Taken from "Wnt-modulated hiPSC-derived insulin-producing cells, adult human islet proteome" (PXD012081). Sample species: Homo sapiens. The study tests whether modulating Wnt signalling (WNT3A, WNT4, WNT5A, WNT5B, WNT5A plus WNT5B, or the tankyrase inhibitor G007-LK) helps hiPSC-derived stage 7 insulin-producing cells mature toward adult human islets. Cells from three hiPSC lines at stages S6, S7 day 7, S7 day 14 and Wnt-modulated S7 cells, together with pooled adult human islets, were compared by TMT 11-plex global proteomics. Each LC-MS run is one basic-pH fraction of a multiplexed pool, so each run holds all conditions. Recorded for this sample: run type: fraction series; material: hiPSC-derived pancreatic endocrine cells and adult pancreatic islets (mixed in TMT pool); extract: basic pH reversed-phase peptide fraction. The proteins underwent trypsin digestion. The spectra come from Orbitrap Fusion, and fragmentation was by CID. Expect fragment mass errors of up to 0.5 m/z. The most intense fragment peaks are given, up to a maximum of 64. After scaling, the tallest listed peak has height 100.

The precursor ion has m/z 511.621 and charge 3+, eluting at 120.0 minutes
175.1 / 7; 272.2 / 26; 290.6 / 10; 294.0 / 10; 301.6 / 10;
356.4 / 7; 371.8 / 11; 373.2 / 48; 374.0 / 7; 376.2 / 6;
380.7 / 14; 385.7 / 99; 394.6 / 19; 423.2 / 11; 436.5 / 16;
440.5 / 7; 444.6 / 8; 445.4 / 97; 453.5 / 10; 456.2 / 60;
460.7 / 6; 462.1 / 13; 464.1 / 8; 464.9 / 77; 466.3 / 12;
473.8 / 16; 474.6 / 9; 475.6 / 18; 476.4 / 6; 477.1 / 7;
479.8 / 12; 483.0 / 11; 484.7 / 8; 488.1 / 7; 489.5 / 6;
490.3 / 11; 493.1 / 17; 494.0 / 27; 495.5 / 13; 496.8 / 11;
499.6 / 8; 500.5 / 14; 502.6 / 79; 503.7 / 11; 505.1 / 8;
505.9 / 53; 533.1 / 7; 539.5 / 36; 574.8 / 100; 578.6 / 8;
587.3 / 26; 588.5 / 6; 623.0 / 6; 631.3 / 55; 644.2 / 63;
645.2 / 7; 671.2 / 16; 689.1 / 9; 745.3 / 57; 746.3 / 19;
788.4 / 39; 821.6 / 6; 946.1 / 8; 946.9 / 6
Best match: (tmt)-LVC(cam)SVTGMALPR, probability 99%
PTMs: a TMT 6/10/11-plex tag on the N-terminus and carbamidomethylation on C3; Formula: C63[13C]4H118N17[15N]O18S2; Share of listed intensity explained: 57%; Bond coverage: 9 of 11; Observed mass: 1531.841 Da
Fragment annotation:
574.8: b9^2
445.4: b6^2
464.9: b7-H2O^2
644.2: y6
456.2: y4
745.3: y7
631.3: b10^2
505.9: parent-H2O^3
373.2: y7^2
788.4: b5
539.5: b8^2
587.3: y5
272.2: y2
746.3: y7+i
473.8: b7^2
466.3: y9^2
423.2: y8^2
645.2: y6+i
175.1: y1